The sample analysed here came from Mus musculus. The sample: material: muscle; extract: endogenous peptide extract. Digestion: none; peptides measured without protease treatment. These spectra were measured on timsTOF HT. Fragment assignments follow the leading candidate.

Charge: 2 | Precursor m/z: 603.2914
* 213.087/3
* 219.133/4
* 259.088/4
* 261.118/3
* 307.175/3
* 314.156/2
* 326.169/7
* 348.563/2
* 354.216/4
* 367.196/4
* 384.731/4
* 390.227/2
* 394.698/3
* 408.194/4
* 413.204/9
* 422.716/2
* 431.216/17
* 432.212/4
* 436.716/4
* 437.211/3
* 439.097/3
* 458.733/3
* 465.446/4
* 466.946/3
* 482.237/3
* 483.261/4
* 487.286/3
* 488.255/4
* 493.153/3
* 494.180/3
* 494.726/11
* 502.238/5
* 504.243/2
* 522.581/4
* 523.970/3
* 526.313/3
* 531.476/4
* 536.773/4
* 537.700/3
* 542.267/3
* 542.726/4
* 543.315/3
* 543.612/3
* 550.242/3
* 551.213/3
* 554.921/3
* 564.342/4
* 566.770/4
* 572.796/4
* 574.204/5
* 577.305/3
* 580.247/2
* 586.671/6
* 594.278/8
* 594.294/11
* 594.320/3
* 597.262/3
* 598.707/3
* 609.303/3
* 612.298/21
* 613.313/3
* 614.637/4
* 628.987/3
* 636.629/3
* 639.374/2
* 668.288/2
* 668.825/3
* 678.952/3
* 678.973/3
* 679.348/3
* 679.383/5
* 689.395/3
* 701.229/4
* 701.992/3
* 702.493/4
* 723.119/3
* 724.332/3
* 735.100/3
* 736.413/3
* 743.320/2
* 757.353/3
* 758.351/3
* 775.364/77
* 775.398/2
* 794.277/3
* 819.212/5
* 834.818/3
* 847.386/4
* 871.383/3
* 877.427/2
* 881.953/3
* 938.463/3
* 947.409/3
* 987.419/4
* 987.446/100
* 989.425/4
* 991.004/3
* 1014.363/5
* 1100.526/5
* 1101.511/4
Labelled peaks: 219.133 -> y_2, 431.216 -> y_4, 594.278 -> y_5, 354.216 -> b_3, 483.261 -> b_4, 612.298 -> b_5, 775.364 -> b_6, 436.716 -> b_7 2+, 987.446 -> b_8, 1100.526 -> b_9, 413.204 -> y_4-H2O, 594.294 -> b_5-H2O, 757.353 -> b_6-H2O, 213.087 -> int PD
Match: KPQEEYPDLS
Confidence in the match: very strong
Modifications: none; Calculated mass: 1204.5612 Da; Error: +5.9 ppm; Explained intensity: 48%; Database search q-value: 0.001; Protein: Creatine kinase M-type (Ckm, P07310); Protein's organism: Mus musculus